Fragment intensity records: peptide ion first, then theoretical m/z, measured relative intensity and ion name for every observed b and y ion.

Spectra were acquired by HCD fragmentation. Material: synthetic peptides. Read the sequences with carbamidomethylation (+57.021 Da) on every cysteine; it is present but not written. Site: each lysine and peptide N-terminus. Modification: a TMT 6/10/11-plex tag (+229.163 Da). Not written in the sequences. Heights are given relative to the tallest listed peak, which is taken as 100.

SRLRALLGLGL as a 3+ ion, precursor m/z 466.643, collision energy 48
132.1019 100 y(1)
189.1234 43 y(2)
237.1553 8 b(2)^2+
302.2074 3 y(3)
317.2022 8 b(1)
371.7479 22 b(4)^2+
406.7713 3 y(8)^2+
407.2664 18 b(5)^2+
463.3133 6 y(9)^2+
463.8085 21 b(6)^2+
472.3130 3 y(5)
473.3033 5 b(2)
520.3505 26 b(7)^2+
541.3638 7 y(10)^2+
548.8613 31 b(8)^2+
586.3874 6 b(3)
605.4033 2 b(9)^2+
813.5256 3 b(5)

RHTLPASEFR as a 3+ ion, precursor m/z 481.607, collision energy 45
175.1190 87 y(1)
193.6393 11 b(1)^2+
226.1186 2 y(3)^2+
262.1688 20 b(2)^2+
312.6926 11 b(3)^2+
322.1874 100 y(2)
353.6796 4 y(6)^2+
386.2713 36 b(1)
417.7610 23 b(5)^2+
451.2299 7 y(3)
453.2796 18 b(6)^2+
496.7956 8 b(7)^2+
523.3303 4 b(2)
538.2620 27 y(4)
609.2991 51 y(5)
624.3779 7 b(3)
706.3519 82 y(6)
737.4620 9 b(4)
819.4359 11 y(7)
905.5519 1 b(6)
920.4836 8 y(8)
1057.5425 4 y(9)

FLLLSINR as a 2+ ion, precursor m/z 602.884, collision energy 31
175.1190 13 y(1)
377.2386 9 b(1)
489.2780 3 y(4)
490.3227 7 b(2)
602.3621 100 y(5)
715.4461 7 y(6)
716.4908 10 b(4)
803.5228 11 b(5)
828.5302 13 y(7)
916.6069 4 b(6)
1030.6498 8 b(7)

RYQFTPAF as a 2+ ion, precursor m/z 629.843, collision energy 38
166.0863 23 y(1)
237.1234 27 y(2)
334.1761 100 y(3)
386.2713 19 b(1)
412.7345 22 b(4)^2+
435.2238 14 y(4)
511.7847 53 b(6)^2+
547.3032 61 b(7)^2+
549.3347 15 b(2)
677.3932 32 b(3)
824.4617 17 b(4)
925.5093 37 b(5)
1093.5992 7 b(7)

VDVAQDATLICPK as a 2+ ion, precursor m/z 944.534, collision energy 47
329.2386 21 b(1)
376.2757 20 y(1)
444.2656 100 b(2)
473.3285 28 y(2)
543.3340 21 b(3)
614.3711 13 b(4)
633.3591 5 y(3)
742.4297 5 b(5)
857.4566 17 b(6)
928.4937 5 b(7)
1029.5414 3 b(8)

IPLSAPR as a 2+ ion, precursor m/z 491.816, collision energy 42
175.1190 25 y(1)
272.1717 19 y(2)
343.2088 6 y(3)
343.2543 100 b(1)
430.2408 13 y(4)
440.3070 3 b(2)
543.3250 8 y(5)
553.3911 11 b(3)
640.3777 92 y(6)
711.4603 6 b(5)

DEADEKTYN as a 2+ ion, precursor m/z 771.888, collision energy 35
133.0608 2 y(1)
296.1241 3 y(2)
345.1971 69 b(1)
474.2397 41 b(2)
545.2769 19 b(3)
573.8058 38 b(6)^2+
624.3297 48 b(7)^2+
660.3038 100 b(4)
705.8613 58 b(8)^2+
754.4297 18 y(4)
789.3464 33 b(5)
883.4723 34 y(5)
998.4992 6 y(6)
1069.5364 11 y(7)
1198.5789 13 y(8)

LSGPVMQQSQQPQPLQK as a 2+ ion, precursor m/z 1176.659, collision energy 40
343.2543 43 b(1)
376.2757 45 y(1)
430.2863 36 b(2)
487.3078 48 b(3)
504.3343 40 y(2)
584.3605 13 b(4)
617.4184 8 y(3)
683.4290 53 b(5)
714.4711 100 y(4)
814.4694 31 b(6)
842.5297 4 y(5)
939.5825 28 y(6)
942.5280 23 b(7)
1070.5865 14 b(8)
1157.6187 7 b(9)
1285.6772 7 b(10)
1413.7357 4 b(11)

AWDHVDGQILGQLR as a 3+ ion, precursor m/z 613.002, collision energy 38
175.1190 13 y(1)
288.2030 3 y(2)
301.2073 7 b(1)
370.1899 85 b(4)^2+
416.2616 2 y(3)
419.7241 10 b(5)^2+
473.2831 23 y(4)
477.2375 31 b(6)^2+
487.2866 6 b(2)
505.7483 14 b(7)^2+
569.7776 23 b(8)^2+
586.3671 34 y(5)
602.3136 100 b(3)
618.3464 1 y(11)^2+
626.3196 3 b(9)^2+
699.4512 15 y(6)
711.3724 5 b(11)^2+
739.3725 22 b(4)
827.5098 4 y(7)
884.5312 24 y(8)
999.5582 30 y(9)
1010.4893 2 b(7)
1098.6266 5 y(10)